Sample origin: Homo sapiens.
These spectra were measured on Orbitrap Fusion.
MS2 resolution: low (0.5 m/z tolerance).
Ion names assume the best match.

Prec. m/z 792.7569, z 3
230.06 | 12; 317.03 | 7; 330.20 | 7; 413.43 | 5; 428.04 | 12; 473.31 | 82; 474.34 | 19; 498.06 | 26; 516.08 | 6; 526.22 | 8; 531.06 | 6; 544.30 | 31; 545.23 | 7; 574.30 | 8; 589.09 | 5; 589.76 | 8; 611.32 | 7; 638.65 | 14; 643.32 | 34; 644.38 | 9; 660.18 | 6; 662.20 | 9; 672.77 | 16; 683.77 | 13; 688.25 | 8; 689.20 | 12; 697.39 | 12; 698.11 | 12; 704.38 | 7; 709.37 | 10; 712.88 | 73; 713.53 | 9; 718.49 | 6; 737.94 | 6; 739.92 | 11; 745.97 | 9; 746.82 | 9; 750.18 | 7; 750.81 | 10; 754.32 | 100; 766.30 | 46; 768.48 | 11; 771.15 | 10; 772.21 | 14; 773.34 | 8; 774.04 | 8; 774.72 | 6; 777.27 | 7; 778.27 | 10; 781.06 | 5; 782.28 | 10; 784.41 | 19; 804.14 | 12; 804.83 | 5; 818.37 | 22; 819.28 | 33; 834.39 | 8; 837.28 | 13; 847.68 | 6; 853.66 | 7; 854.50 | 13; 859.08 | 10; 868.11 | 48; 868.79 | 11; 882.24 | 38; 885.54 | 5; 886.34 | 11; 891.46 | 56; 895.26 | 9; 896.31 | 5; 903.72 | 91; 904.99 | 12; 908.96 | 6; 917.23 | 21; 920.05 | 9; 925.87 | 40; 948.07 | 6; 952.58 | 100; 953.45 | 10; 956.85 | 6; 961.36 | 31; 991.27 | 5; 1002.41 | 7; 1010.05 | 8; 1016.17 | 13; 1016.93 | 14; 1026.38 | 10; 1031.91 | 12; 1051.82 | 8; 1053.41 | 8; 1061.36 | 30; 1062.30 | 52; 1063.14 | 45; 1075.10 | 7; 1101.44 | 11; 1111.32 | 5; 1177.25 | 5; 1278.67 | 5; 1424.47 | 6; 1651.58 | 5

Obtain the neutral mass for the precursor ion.
From (m/z − 1.00728) × 3 we get 2375.249 Da.

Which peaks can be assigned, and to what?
[(330.20, "a1"), (428.04, "b6-H3PO4 2+"), (473.31, "y2"), (474.34, "y2 M+1"), (526.22, "y3-H2O"), (544.30, "y3"), (545.23, "y3 M+1"), (589.76, "b9-H3PO4 2+"), (611.32, "b4-H3PO4"), (638.65, "b9 2+"), (643.32, "y4"), (644.38, "y4 M+1"), (672.77, "b10-H2O 2+"), (697.39, "b11-H3PO4 2+"), (709.37, "b4"), (712.88, "y11 2+"), (746.82, "b11 2+"), (754.32, "b12-H3PO4 2+ or y5-H2O"), (772.21, "y5"), (773.34, "y5 M+1"), (778.27, "b5-H2O"), (818.37, "b13-H3PO4 2+"), (834.39, "y13 2+"), (854.50, "b6-H3PO4"), (885.54, "y6"), (891.46, "y14 2+"), (903.72, "b15-H3PO4 2+"), (917.23, "b14 2+"), (952.58, "b15 2+ or b6"), (961.36, "y16-H3PO4 2+"), (1010.05, "y16 2+"), (1101.44, "y8")]

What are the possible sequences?
(tmt)-QAS(ph)LSRPPESELEVAPK(tmt)
Estimated confidence: probable
Competing matches: (tmt)-QASLS(ph)RPPESELEVAPK(tmt) (unlikely)
The fragments leave the site open.

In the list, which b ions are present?
b4, b9, b11 and b14.

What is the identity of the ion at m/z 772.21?
m/z 772.21 represents y5, namely the last 5 residues (EVAPK), charge 1+.

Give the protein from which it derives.
Transcription factor HIVEP3 (HIVEP3, Q5T1R4), residues 1048 to 1064.